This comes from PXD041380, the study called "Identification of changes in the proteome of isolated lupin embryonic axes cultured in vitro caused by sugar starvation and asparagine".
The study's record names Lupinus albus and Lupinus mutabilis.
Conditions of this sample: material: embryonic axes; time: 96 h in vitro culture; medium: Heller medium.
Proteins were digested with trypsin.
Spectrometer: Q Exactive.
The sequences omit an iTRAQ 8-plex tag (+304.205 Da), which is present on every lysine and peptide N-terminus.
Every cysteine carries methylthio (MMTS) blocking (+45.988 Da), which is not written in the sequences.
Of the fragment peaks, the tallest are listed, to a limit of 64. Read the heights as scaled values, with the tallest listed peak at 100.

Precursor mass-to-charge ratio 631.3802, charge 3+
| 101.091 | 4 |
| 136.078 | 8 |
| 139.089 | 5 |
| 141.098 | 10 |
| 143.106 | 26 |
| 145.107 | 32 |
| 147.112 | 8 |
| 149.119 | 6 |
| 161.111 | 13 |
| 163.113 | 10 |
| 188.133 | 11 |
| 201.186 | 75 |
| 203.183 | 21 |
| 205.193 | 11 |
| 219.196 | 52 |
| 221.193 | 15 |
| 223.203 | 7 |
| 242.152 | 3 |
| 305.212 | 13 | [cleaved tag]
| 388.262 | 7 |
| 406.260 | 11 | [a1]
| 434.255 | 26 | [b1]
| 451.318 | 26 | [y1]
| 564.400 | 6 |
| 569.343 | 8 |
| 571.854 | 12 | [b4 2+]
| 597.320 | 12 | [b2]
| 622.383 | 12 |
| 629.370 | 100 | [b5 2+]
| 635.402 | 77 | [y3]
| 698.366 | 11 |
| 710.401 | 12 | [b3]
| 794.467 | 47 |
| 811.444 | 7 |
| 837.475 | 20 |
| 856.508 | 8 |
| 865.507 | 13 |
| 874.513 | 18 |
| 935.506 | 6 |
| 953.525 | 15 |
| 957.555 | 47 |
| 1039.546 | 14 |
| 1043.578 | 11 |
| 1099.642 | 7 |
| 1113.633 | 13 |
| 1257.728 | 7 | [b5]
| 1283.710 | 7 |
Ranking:
- EYLKDPSK | firm, 99%
PTMs: only the fixed ones
Monoisotopic mass: 1891.1183 Da
Bond coverage: 6 of 7
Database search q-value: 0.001
Neutral mass: 1891.119 Da
Stretches of unproven order: P6-S7